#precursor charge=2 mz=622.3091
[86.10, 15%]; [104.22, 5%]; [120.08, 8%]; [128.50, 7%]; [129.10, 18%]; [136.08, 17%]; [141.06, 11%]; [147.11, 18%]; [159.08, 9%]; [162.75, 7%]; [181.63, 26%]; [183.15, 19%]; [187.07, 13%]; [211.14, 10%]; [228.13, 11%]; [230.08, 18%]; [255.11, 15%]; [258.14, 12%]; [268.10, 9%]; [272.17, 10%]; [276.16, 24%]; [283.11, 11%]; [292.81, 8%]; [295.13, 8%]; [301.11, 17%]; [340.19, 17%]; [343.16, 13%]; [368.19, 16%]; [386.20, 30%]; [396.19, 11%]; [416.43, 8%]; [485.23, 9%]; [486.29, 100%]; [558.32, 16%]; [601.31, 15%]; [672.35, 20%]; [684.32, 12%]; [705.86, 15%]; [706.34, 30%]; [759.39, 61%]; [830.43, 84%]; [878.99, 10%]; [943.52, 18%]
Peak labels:
147.11,y1 +K
276.16,y2 +E
486.29,y4 +PI
601.31,y5 +D
672.35,y6 +A
759.39,y7 +S
830.43,y8 +A
943.52,y9 +L
187.07,b2 +AD
301.11,b4 +GG
129.10,y1-H2O
258.14,y2-H2O
283.11,b4-H2O
396.19,b5-H2O
159.08,a2
183.15,int. PI-CO
211.14,int. PI
228.13,int. GGL
230.08,int. DGG
340.19,int. PIE
343.16,int. DGGL
86.10,imm L/I
Best hit: ADGGLASADPIEK [almost certain]
Molecular formula: C52H86N14O21
Precursor error: -4.5 ppm
Share of listed intensity explained: 66%
Bonds covered: 9 of 12
Order not shown by the fragments: A1-D2, P10-I11

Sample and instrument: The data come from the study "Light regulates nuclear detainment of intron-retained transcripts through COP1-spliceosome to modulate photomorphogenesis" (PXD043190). Sample species: Arabidopsis thaliana. Conditions of this sample: genotype: DCS2 overexpression (YFP tag); treatment: immunoprecipitation bait DCS2 (YFP tag). Protease for the digest: trypsin. Note that the data were acquired on Orbitrap Fusion with HCD fragmentation.